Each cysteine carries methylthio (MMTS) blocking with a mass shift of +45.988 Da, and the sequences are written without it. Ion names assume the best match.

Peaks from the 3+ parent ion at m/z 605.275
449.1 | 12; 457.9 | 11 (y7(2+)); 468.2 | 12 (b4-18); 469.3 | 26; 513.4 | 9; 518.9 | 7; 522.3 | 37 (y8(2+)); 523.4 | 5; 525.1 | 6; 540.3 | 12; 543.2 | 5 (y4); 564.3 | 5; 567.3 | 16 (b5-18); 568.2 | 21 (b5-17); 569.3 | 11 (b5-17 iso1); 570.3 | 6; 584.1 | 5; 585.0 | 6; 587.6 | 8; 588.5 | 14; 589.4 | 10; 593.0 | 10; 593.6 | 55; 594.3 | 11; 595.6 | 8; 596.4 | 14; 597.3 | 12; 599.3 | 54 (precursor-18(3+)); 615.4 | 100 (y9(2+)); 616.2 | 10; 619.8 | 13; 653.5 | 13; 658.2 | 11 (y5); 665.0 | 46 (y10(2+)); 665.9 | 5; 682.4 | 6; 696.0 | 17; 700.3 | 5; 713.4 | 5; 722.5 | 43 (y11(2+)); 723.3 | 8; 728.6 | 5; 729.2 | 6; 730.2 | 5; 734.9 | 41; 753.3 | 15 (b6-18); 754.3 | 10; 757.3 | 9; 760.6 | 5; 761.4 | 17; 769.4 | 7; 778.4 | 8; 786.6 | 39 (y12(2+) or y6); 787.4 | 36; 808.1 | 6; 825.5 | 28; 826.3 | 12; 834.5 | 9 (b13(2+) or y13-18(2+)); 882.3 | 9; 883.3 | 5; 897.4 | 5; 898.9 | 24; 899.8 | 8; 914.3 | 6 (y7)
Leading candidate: QLEDVWEQQDHMQK (prob. 0.99)
Modified residues: none
Chemical formula: C77H116N22O27S
Bond coverage: 7 of 13
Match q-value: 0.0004
Protein match: NUCB1-like N-terminal domain-containing protein (BEMITA_LOCUS5572, A0A9P0F2Q7)
Location: 244-257
Taxon: Bemisia tabaci
Precursor neutral mass: 1812.803 Da

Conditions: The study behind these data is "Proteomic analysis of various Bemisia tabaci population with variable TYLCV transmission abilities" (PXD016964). The sample under study is from Bemisia tabaci. The sample: material: whole adult insects; medium: cotton seedlings. The digest was prepared with trypsin. Spectrometer: LTQ Orbitrap Velos. Fragment masses are of low resolution, good to about 0.5 m/z.